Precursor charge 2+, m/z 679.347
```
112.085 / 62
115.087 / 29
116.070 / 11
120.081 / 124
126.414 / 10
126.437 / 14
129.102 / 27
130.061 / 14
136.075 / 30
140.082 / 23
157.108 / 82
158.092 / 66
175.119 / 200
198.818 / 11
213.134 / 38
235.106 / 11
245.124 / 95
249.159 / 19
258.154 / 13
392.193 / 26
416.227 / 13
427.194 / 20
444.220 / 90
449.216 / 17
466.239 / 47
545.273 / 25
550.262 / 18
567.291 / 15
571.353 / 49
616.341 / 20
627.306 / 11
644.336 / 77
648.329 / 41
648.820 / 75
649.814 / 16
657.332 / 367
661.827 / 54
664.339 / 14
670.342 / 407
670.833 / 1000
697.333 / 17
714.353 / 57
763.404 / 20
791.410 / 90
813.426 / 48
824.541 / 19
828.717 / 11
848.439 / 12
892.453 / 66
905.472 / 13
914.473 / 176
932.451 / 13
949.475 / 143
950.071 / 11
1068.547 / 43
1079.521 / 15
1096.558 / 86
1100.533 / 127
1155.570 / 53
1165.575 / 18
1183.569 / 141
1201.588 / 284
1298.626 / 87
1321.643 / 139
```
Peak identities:
670.833,p-NH3++
670.342,p-H2O++
1201.588,y11
175.119,y1
914.473,y8
949.475,b9
1183.569,b11
1100.533,y10
120.081,Imm-F
245.124,y2-NH3
791.410,b7
444.220,b4
1096.558,b10
157.108,y1-H2O
644.336,b6
158.092,y1-NH3
892.453,b8
112.085,Imm-R-NH3
714.353,y6
813.426,y7
466.239,y4
1068.547,a10
392.193,y3-NH3
545.273,b5
616.341,a6
427.194,b4-NH3
550.262,y5-NH3
1165.575,b11-H2O
449.216,y4-NH3
697.333,y6-NH3
1079.521,b10-NH3
567.291,y5
416.227,a4
932.451,b9-NH3
258.154,b2
235.106,int. FS
627.306,b6-NH3
Candidate sequences:
* RTGETVFTGFSR (0.99)
Elemental formula: C59H92N18O19
Theoretical neutral mass: 1356.6786 Da
Intensity explained: 76%
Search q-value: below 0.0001
Source protein: Pre-mRNA-splicing factor (SMACR_02141, A0A8S8ZTB4)
Protein positions: 496-507
Organism: Sordaria macrospora
Neutral mass: 1356.679 Da
Residues whose order the peaks leave open: G3-E4

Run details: The sample comes from Sordaria macrospora. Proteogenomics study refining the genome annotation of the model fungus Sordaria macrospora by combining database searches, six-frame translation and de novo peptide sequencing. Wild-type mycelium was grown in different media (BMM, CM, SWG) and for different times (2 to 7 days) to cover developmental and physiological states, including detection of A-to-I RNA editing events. The sample: strain: R19027 (wild type); genotype: wild type; genome: PRJNA391581; material: mycelium; time: 7 days; medium: BMM liquid medium; method: trypsin digestion, pH 8. Proteins were cut into peptides with trypsin.